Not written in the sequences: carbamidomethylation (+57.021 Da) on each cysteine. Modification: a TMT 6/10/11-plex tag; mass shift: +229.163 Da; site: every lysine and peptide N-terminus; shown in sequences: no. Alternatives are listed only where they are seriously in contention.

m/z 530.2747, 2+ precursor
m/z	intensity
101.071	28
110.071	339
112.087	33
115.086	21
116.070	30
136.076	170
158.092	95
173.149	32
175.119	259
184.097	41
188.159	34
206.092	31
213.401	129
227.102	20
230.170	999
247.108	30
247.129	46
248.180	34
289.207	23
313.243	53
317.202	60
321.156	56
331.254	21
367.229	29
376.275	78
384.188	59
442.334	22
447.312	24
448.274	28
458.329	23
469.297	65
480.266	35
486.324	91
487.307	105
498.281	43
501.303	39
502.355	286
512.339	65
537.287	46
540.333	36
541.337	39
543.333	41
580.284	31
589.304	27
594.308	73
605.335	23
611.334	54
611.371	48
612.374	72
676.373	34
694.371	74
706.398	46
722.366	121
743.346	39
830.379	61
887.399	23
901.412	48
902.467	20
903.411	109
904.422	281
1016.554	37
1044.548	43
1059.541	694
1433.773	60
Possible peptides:
  SYGGQYR	98%
Elemental formula: C44[13C]4H71N12[15N]O14 | Observed mass: 1058.535 Da | Residues the ladder does not order: none
Marked peaks:
101.071	28	immonium Q
110.071	339	none
112.087	33	immonium R-17
115.086	21	none
116.070	30	none
136.076	170	immonium Y
158.092	95	y(1)-17
173.149	32	none
175.119	259	y(1)
184.097	41	none
188.159	34	none
206.092	31	none
213.401	129	none
227.102	20	none
230.170	999	cleaved tag
247.108	30	none
247.129	46	none
248.180	34	none
289.207	23	a(1)
313.243	53	none
317.202	60	b(1)
321.156	56	y(2)-17
331.254	21	none
367.229	29	none
376.275	78	none
384.188	59	none
442.334	22	none
447.312	24	none
448.274	28	none
458.329	23	none
469.297	65	none
480.266	35	b(2)
486.324	91	none
487.307	105	none
498.281	43	none
501.303	39	none
502.355	286	none
512.339	65	none
537.287	46	b(3)
540.333	36	none
541.337	39	none
543.333	41	none
580.284	31	y(5)
589.304	27	none
594.308	73	b(4)
605.335	23	none
611.334	54	none
611.371	48	none
612.374	72	none
676.373	34	none
694.371	74	a(5)
706.398	46	none
722.366	121	b(5)
743.346	39	y(6)
830.379	61	none
887.399	23	none
901.412	48	none
902.467	20	none
903.411	109	none
904.422	281	none
1016.554	37	none
1044.548	43	none
1059.541	694	p
1433.773	60	none

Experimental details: The sample was obtained from Homo sapiens. Sample details: material: esophageal biopsy; multiplexed: Barrett's esophagus, paired adjacent normal and non-Barrett's control biopsies. The protease here was trypsin. Acquisition was done on Q Exactive HF-X. These are deconvoluted peaks, so an ion of higher charge, the precursor included, can appear at its 1+ m/z.